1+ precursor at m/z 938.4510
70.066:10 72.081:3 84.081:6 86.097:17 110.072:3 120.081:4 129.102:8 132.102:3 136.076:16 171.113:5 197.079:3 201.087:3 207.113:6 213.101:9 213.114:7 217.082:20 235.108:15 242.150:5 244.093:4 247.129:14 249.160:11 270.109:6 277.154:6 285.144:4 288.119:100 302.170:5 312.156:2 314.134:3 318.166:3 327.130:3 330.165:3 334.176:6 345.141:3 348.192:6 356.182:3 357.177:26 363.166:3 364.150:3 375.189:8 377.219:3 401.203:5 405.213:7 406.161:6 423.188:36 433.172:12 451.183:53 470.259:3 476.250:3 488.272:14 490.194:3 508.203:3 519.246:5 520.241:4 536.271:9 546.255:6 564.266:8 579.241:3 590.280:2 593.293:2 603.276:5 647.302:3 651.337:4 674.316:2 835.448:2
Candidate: SEAYIGADI - 0.99
PTMs: none
Molecular formula: C41H63N9O16
Explained intensity: 77%
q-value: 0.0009
Neutral mass: 937.444 Da
Interpreted peaks:
mz,ion
132.102,y1+
247.129,y2+
318.166,y3+
375.189,y4+
488.272,y5+
651.337,y6+
217.082,b2+
288.119,b3+
451.183,b4+
564.266,b5+
357.177,y4-H2O+
470.259,y5-H2O+
433.172,b4-H2O+
546.255,b5-H2O+
603.276,b6-H2O+
674.316,b7-H2O+
423.188,a4+
536.271,a5+
171.113,IG internal
201.087,EA internal
207.113,AY-CO internal
235.108,AY internal
242.150,IGA internal
244.093,GAD internal
249.160,YI-CO internal
277.154,YI internal
334.176,YIG internal
348.192,AYI internal
364.150,EAY internal
405.213,AYIG internal
86.097,L/I immonium
136.076,Y immonium

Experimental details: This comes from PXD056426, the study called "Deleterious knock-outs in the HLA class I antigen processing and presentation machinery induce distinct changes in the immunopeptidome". Source species: Homo sapiens. The sample: strain: HAP1; material: cultured cells; extract: HLA class I immunopeptides (W6/32 immunoprecipitation). No protease was used to prepare these peptides. Spectra were acquired by HCD fragmentation; the instrument was Q Exactive HF.